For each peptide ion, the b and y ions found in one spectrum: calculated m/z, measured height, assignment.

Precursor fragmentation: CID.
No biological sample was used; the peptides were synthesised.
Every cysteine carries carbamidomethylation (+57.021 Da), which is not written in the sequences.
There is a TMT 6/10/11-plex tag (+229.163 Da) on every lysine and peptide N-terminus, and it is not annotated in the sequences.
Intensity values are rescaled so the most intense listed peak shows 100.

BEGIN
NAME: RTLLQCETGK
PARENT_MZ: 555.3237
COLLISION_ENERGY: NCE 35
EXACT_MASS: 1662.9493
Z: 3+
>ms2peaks
> '357.247','1' <b4(2+)>
> '376.276','2' <y1>
> '421.276','3' <b5(2+)>
> '433.297','7' <y2>
> '487.319','5' <b2>
> '501.292','4' <b6(2+)>
> '534.345','100' <y3>
> '565.813','6' <b7(2+)>
> '616.337','8' <b8(2+)>
> '663.387','4' <y4>
> '713.487','2' <b4>
> '823.418','3' <y5>
> '841.546','2' <b5>
END

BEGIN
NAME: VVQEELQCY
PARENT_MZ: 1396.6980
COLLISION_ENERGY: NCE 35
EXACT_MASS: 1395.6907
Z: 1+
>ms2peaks
> '428.307','6' <b2>
> '556.366','13' <b3>
> '685.408','28' <b4>
> '814.451','68' <b5>
> '927.535','67' <b6>
> '969.398','2' <y7>
> '1055.593','100' <b7>
> '1068.467','2' <y8>
> '1215.624','47' <b8>
END

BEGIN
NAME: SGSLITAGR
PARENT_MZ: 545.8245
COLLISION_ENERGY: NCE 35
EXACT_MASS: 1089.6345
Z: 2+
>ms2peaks
> '175.119','19' <y1>
> '232.140','5' <y2>
> '303.178','6' <y3>
> '317.202','17' <b1>
> '359.216','1' <y7(2+)>
> '374.224','10' <b2>
> '387.727','3' <y8(2+)>
> '404.225','21' <y4>
> '461.256','26' <b3>
> '517.309','19' <y5>
> '574.340','93' <b4>
> '630.393','15' <y6>
> '687.424','100' <b5>
> '717.425','14' <y7>
> '774.447','51' <y8>
> '788.472','59' <b6>
> '859.509','40' <b7>
> '916.530','50' <b8>
END

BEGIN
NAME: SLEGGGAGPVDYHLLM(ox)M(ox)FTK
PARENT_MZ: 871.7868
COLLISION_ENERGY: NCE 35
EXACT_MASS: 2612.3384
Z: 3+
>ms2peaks
> '376.276','33' <y1>
> '477.323','13' <y2>
> '559.329','13' <b3>
> '616.350','33' <b4>
> '624.392','20' <y3>
> '641.348','13' <y8(2+)>
> '673.372','7' <b5>
> '722.880','73' <y9(2+)>
> '730.393','7' <b6>
> '735.365','100' <b13(2+)>
> '771.427','33' <y4>
> '780.394','13' <y10(2+)>
> '791.907','60' <b14(2+)>
> '801.430','20' <b7>
> '829.928','93' <y11(2+)>
> '848.449','53' <b15(2+)>
> '858.452','13' <b8>
> '906.965','7' <y13(2+)>
> '918.463','27' <y5>
> '921.966','20' <b16(2+)>
> '970.994','7' <y15(2+)>
> '995.484','13' <b17(2+)>
> '1028.016','13' <y17(2+)>
> '1031.547','27' <y6>
> '1054.573','13' <b10>
> '1069.018','13' <b18(2+)>
> '1119.542','20' <b19(2+)>
> '1144.631','20' <y7>
> '1169.600','60' <b11>
> '1332.663','13' <b12>
END

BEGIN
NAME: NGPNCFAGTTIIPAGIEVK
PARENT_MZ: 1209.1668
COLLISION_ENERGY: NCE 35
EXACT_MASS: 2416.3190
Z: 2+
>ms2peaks
> '376.276','8' <y1>
> '401.235','1' <b2>
> '475.344','11' <y2>
> '604.387','9' <y3>
> '612.330','3' <b4>
> '717.471','2' <y4>
> '772.361','5' <b5>
> '774.492','10' <y5>
> '845.529','3' <y6>
> '919.429','10' <b6>
> '942.582','100' <y7>
> '990.466','13' <b7>
> '1037.564','2' <y18(2+)>
> '1047.488','6' <b8>
> '1055.666','21' <y8>
> '1148.536','8' <b9>
> '1168.750','6' <y9>
> '1249.583','9' <b10>
> '1269.798','8' <y10>
> '1362.667','21' <b11>
> '1370.846','3' <y11>
> '1427.867','10' <y12>
> '1475.751','49' <b12>
> '1498.904','5' <y13>
> '1643.841','2' <b14>
> '1645.973','3' <y14>
> '1700.863','1' <b15>
> '1813.947','2' <b16>
> '1942.989','2' <b17>
END

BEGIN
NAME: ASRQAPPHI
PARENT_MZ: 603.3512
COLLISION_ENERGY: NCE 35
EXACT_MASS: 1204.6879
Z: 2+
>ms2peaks
> '269.161','11' <y2>
> '301.207','4' <b1>
> '331.685','3' <y6(2+)>
> '366.214','7' <y3>
> '372.222','8' <b5(2+)>
> '388.239','2' <b2>
> '420.748','15' <b6(2+)>
> '453.251','3' <y8(2+)>
> '463.266','35' <y4>
> '469.274','18' <b7(2+)>
> '534.303','6' <y5>
> '537.804','100' <b8(2+)>
> '544.340','14' <b3>
> '672.399','8' <b4>
> '743.436','42' <b5>
> '818.463','4' <y7>
> '840.489','7' <b6>
> '905.495','10' <y8>
END

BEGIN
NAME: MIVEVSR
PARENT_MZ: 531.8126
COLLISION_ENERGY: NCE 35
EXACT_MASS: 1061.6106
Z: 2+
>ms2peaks
> '175.119','11' <y1>
> '245.635','1' <y4(2+)>
> '262.151','2' <y2>
> '361.219','62' <y3>
> '474.295','17' <b2>
> '490.262','4' <y4>
> '573.363','16' <b3>
> '589.330','12' <y5>
> '702.406','100' <b4>
> '801.474','27' <b5>
> '888.506','19' <b6>
END